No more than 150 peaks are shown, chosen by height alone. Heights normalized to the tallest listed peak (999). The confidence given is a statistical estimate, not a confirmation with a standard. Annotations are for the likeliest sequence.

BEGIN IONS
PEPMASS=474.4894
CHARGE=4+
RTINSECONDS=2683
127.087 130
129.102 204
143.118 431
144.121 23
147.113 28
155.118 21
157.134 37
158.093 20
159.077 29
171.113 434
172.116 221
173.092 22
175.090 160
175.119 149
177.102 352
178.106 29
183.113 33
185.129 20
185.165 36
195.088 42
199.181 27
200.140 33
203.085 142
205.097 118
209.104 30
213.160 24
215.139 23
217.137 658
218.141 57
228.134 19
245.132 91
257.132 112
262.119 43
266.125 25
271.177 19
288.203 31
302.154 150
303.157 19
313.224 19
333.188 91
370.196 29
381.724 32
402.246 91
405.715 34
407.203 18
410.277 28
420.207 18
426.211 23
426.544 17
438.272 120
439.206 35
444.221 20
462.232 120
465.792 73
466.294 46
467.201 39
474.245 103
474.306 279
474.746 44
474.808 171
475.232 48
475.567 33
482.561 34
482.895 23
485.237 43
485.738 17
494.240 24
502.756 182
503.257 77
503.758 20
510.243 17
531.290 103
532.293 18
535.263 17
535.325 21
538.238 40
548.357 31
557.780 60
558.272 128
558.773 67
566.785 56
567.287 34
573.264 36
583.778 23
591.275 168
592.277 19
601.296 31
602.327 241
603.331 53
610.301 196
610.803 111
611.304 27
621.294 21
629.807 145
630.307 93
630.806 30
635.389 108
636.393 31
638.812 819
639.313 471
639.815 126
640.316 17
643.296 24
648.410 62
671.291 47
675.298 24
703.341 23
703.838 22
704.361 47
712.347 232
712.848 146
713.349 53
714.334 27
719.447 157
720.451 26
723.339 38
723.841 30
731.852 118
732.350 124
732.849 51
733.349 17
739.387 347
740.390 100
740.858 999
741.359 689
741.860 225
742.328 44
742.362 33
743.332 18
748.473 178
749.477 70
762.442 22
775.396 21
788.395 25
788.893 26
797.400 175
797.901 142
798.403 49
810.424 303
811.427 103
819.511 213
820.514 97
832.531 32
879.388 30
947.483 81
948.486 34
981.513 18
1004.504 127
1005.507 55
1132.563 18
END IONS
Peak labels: {"175.119": "y1 +R", "288.203": "y2 +L", "402.246": "y3 +N", "531.290": "y4 +E", "602.327": "y5 +A", "739.387": "y6 +H", "370.196": "y6++", "810.424": "y7 +A", "405.715": "y7++", "947.483": "y8 +H", "1004.504": "y9 +G", "502.756": "y9++", "1132.563": "y10 +Q", "566.785": "y10++", "610.301": "y11++ +S", "407.203": "y11+++", "638.812": "y12++ +G", "426.211": "y12+++", "712.347": "y13++ +F", "740.858": "y14++ +G", "494.240": "y14+++", "797.400": "y15++ +I", "171.113": "b2 +VA", "302.154": "b3 +M", "158.093": "y1-NH3", "271.177": "y2-NH3", "557.780": "y10-H2O++", "558.272": "y10-NH3++", "601.296": "y11-H2O++", "629.807": "y12-H2O++", "703.341": "y13-H2O++", "731.852": "y14-H2O++", "732.350": "y14-NH3++", "788.395": "y15-H2O++", "788.893": "y15-NH3++", "143.118": "a2", "175.090": "int. AM-CO", "177.102": "int. GF-CO", "195.088": "int. GH", "200.140": "int. NL-CO", "203.085": "int. AM", "205.097": "int. GF", "209.104": "int. HA", "217.137": "int. MI-CO", "228.134": "int. NL", "245.132": "int. MI", "262.119": "int. GFG", "266.125": "int. GHA", "144.121": "a2 M+1", "178.106": "int. GF-CO M+1", "218.141": "int. MI-CO M+1", "303.157": "b3 M+1", "426.544": "y12+++ M+1", "503.257": "y9++ M+1", "503.758": "y9++ M+2", "532.293": "y4 M+1", "558.773": "y10-NH3++ M+1", "567.287": "y10++ M+1", "603.331": "y5 M+1", "610.803": "y11++ M+1", "611.304": "y11++ M+2", "630.307": "y12-H2O++ M+1", "630.806": "y12-H2O++ M+2", "639.313": "y12++ M+1", "639.815": "y12++ M+2", "640.316": "y12++ M+3", "703.838": "y13-H2O++ M+1", "712.848": "y13++ M+1", "713.349": "y13++ M+2", "732.849": "y14-NH3++ M+1", "733.349": "y14-NH3++ M+2", "740.390": "y6 M+1", "741.359": "y14++ M+1", "741.860": "y14++ M+2", "742.362": "y14++ M+3", "797.901": "y15++ M+1", "798.403": "y15++ M+2", "811.427": "y7 M+1", "948.486": "y8 M+1", "1005.507": "y9 M+1"}
Match: VAMIGFGSQGHAHAENLR
Match confidence: 99%
Mods: none
Monoisotopic mass: 1893.9268 Da
Precursor error: +0.9 ppm
Matched intensity: 72%
Precursor neutral mass: 1893.928 Da
Order not shown by the fragments: V1-A2

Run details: The study's record names Sulfurospirillum multivorans and Sulfurospirillum cavolei NBRC 109482. Experimental condition: material: cells; extract: crude extract, short SDS gel cleanup. The protein sample was treated with trypsin for digestion. Instrument: Orbitrap Fusion, HCD.